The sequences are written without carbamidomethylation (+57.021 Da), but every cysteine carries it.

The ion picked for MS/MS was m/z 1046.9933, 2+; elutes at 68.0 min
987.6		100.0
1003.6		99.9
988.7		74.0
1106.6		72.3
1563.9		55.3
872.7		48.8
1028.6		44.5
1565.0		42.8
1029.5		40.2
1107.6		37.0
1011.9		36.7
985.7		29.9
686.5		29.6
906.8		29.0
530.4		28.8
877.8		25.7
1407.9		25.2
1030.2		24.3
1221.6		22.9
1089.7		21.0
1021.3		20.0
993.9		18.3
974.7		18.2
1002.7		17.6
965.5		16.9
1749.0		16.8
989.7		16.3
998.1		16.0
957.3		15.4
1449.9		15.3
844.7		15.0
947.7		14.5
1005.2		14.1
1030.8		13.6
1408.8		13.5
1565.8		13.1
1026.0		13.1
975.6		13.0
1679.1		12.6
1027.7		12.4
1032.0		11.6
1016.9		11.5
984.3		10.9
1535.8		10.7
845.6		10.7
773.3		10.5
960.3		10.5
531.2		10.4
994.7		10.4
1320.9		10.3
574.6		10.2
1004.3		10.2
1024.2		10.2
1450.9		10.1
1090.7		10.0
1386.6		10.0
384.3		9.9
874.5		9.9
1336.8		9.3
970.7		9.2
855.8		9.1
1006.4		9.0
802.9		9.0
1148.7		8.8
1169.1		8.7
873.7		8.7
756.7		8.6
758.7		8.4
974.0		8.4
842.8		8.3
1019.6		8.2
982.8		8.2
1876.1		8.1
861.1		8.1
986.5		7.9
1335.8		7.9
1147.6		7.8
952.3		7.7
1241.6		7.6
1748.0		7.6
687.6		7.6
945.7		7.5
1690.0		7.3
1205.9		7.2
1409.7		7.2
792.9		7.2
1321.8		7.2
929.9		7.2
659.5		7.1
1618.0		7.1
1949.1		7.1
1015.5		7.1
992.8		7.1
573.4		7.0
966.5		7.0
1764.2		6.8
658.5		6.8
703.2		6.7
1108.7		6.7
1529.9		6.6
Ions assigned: 530.4 is y5; 758.7 is y7 +NN; 1106.6 is y10 +CST; 1221.6 is y11 +D; 1320.9 is y12 +V; 1407.9 is y13 +S; 573.4 is b4; 686.5 is b5 +L; 872.7 is b7 +SV; 987.6 is b8 +D; 1147.6 is b9 +C; 574.6 is b9(2+); 1335.8 is b11 +ST; 1449.9 is b12 +N; 1563.9 is b13 +N; 1748.0 is b15 +PS; 1876.1 is b16 +Q; 1089.7 is y10-NH3; 756.7 is b6-NH3; 855.8 is b7-NH3; 970.7 is b8-NH3; 658.5 is a5; 844.7 is a7; 531.2 is y5+i; 687.6 is b5+i; 873.7 is b7+i; 988.7 is b8+i; 1090.7 is y10-NH3+i; 1107.6 is y10+i; 1321.8 is y12+i; 1408.8 is y13+i; 1450.9 is b12+i; 1565.0 is b13+i
Match: CR[Methyl]EILSVDCSTNNPSQAK
Probability: 60%
Close rivals: CRE[Methyl]ILSVDCSTNNPSQAK [25%]
Positional isomers that this scan does not fully resolve.
Protein match: Clusterin (CLU, P10909)
Residues: 305-322
Protein's organism: Homo sapiens

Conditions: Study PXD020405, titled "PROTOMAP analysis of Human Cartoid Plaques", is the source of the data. Sample from Homo sapiens. The study compares the proteome of ruptured (ulcerated) regions of human carotid atherosclerotic plaques with stable plaque tissue from the same specimens, using the PROTOMAP approach. Experimental condition: material: carotid atherosclerotic plaque tissue; clinical group: carotid atherosclerosis; method: SDS-PAGE in-gel tryptic digest, label-free LC-MS/MS; fraction: gel band 15. Protease: trypsin. The spectra were recorded with CID fragmentation. The fragment scans are low resolution (about ±0.5 m/z).